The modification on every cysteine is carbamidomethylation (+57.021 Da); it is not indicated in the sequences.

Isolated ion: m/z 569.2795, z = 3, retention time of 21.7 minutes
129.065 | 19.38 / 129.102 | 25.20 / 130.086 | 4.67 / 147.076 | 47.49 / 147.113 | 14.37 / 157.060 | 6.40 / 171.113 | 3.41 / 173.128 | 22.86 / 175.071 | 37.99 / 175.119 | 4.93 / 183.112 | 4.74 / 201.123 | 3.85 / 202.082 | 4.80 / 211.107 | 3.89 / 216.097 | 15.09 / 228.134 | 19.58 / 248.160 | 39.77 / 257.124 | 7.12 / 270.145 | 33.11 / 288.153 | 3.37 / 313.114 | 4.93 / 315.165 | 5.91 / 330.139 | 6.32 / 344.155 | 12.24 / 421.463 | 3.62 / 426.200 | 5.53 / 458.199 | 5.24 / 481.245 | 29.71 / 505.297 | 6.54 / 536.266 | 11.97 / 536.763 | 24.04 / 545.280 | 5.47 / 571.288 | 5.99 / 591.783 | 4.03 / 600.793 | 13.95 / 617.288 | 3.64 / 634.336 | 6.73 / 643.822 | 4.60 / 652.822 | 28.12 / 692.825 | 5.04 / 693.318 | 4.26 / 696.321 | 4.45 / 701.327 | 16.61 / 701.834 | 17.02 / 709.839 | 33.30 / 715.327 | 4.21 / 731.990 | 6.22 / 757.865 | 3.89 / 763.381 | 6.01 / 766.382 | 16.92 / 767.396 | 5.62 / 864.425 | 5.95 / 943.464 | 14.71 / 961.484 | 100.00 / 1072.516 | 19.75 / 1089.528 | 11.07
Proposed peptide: SSLNSQQPTEEKETK
Conf.: secure
Calculated monoisotopic mass: 1704.8166 Da; Precursor mass error: +0.0 ppm; Matched intensity: 87%; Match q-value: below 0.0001; From protein: E3 ubiquitin-protein ligase MYCBP2 (MYCBP2, O75592); Protein positions: 3070-3084; Taxon: Homo sapiens; Residues whose order the peaks leave open: S5-Q6, K12-E13
Fragment ions: y(1)-H2O (129.102); y(1)-NH3 (130.086); a(2) (147.076); y(1) (147.113); b(2)-H2O (157.060); int(SL-CO) (173.128); b(2) (175.071); int(SL-H2O) (183.112); int(SL) (201.123); int(NS) (202.082); int(SQ) (216.097); int(LN) (228.134); y(2) (248.160); int(QQ) (257.124); b(3)-H2O (270.145); b(3) (288.153); int(SLN) (315.165); int(NSQ) (330.139); int(SQQ) (344.155); int(NSQQ) (458.199); y(8)(2+) (481.245); y(4) (505.297); y(9)-H2O(2+) (536.266); y(9)-NH3(2+) (536.763); y(9)(2+) (545.280); y(10)-NH3(2+) (600.793); b(6) (617.288); y(5) (634.336); y(11)-H2O(2+) (643.822); y(11)(2+) (652.822); y(12)-NH3(2+) (701.327); y(12)-NH3(2+)+i (701.834); y(12)(2+) (709.839); y(13)-NH3(2+) (757.865); y(6) (763.381); y(13)(2+) (766.382); y(7) (864.425); y(8) (961.484); y(9)-NH3 (1072.516); y(9) (1089.528)

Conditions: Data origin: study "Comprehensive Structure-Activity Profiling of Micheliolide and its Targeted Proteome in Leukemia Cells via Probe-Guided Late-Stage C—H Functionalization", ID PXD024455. Sample source (organism): Homo sapiens. The sample: strain: M9-ENL1; material: cell lysate; extract: neutravidin pull-down with biotinylated micheliolide probe. Enzymatic digestion was performed using trypsin. How were the spectra acquired? On Q Exactive Plus, using HCD.